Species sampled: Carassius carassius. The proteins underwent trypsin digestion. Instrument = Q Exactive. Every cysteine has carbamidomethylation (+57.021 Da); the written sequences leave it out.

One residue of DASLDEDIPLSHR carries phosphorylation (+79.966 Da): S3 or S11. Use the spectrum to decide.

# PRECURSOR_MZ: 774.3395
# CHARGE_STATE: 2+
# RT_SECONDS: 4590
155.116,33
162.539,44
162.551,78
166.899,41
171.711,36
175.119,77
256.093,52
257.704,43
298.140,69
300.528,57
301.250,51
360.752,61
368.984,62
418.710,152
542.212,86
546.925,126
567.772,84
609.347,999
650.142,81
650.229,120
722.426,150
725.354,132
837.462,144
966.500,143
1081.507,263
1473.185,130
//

Evidence: y5 at 609.347, y6 at 722.426 and y9 at 1081.507. Fits S3. Does not fit S11. The modification lies on S3, hence DAS(+79.97)LDEDIPLSHR.

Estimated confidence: 99%
Fragment ions: y1 175.119; y5 609.347; y6 722.426; y7 837.462; y8 966.500; y9 1081.507; b3-H3PO4 256.093; precursor-H3PO4^2 725.354